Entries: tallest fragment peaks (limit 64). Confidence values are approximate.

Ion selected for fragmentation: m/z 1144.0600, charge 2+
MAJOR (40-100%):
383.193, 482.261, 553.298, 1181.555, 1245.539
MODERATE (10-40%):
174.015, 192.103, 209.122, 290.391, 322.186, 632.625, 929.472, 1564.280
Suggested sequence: (+26.02)-LEGGVAYNVIPATM(+15.99)SASFDFR, toss-up
Observed mass: 2286.105 Da
What each peak is:
y2: 322.19
b4: 383.19
b5: 482.26
b6: 553.30
b9: 929.47
y11-CH4SO: 1181.56

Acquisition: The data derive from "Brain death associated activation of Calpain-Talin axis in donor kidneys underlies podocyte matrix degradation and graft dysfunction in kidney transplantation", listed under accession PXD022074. The sample was sourced from Homo sapiens. Recorded for this sample: run type: fraction series; material: kidney cortex biopsy, pooled; fraction: gel slice 15. Digestion enzyme: trypsin. Acquisition was done on Q Exactive HF.